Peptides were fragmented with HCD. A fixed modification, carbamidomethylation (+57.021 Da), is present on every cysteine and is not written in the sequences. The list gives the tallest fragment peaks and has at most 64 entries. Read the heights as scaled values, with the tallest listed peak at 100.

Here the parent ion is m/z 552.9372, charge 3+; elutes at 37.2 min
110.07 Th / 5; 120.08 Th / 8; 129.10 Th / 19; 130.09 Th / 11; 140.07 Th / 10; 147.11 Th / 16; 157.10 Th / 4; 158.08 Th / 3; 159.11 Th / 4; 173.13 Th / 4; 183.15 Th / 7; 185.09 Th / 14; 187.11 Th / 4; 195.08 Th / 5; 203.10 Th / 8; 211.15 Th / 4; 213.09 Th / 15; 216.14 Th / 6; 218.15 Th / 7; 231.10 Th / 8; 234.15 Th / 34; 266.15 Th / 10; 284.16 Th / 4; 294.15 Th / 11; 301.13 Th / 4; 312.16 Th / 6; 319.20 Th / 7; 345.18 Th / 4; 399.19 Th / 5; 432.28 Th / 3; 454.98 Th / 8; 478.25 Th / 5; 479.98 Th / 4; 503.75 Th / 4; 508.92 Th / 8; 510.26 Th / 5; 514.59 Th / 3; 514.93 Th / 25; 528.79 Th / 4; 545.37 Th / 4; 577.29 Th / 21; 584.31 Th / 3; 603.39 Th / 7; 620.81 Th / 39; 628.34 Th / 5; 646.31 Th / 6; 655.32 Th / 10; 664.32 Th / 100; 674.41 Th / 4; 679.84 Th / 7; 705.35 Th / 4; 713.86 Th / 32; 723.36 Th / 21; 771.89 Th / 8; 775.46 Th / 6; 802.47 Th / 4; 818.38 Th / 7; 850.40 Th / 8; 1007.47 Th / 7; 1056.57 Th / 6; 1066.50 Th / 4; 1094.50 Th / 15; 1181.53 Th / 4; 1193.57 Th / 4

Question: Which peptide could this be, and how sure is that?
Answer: ETVSSFRPNEFESK (99%)

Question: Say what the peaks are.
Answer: {"120.08": "imm. F", "129.10": "y1-H2O", "130.09": "y1-NH3", "147.11": "y1", "159.11": "int. VS-CO", "187.11": "int. VS", "203.10": "a2", "213.09": "b2-H2O", "216.14": "y2-H2O", "231.10": "b2", "234.15": "y2", "312.16": "b3-H2O", "345.18": "y3-H2O", "399.19": "b4-H2O", "478.25": "int. SSFR", "503.75": "y8^2", "510.26": "y4", "577.29": "y9^2", "620.81": "y10^2", "655.32": "y11-H2O^2", "664.32": "y11^2", "705.35": "y12-NH3^2", "713.86": "y12^2", "850.40": "y7"}

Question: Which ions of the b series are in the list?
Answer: b2.

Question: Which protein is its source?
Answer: Breast cancer anti-estrogen resistance protein 3 (BCAR3, O75815), residues 510 to 523.